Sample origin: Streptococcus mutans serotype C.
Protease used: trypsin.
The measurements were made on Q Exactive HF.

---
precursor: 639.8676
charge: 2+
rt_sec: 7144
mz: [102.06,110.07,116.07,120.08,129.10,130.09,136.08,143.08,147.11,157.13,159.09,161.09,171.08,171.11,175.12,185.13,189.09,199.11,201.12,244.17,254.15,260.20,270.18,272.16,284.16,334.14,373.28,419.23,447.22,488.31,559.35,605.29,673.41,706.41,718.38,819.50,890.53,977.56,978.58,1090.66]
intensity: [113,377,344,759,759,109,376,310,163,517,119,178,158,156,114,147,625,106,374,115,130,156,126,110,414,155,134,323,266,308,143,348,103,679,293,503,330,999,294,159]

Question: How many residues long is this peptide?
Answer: A total of 12 residues.

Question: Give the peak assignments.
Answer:
* 977.56 = y9
* 120.08 = immonium F
* 129.10 = y1-H2O
* 706.41 = y6
* 189.09 = b2
* 157.13 = AI-CO internal
* 819.50 = y7
* 284.16 = b3-H2O
* 201.12 = IS internal
* 890.53 = y8
* 419.23 = SAIF internal
* 488.31 = y4
* 447.22 = IFAD internal
* 161.09 = a2
* 147.11 = y1
* 1090.66 = y10
* 171.08 = b2-H2O
* 260.20 = y2
* 334.14 = FAD internal
* 185.13 = AI internal
* 559.35 = y5
* 373.28 = y3
* 254.15 = ISA-H2O internal
* 272.16 = ISA internal
* 130.09 = y1-NH3

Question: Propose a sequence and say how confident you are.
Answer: STISAIFADILK (high, 99%)

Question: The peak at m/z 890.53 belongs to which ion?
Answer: For m/z 890.53, the assignment is y8: the last 8 residues (AIFADILK), charge 1+.

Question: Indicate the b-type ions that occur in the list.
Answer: b2.

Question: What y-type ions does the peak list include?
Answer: y1, y2, y3, y4, y5, y6, y7, y8, y9 and y10.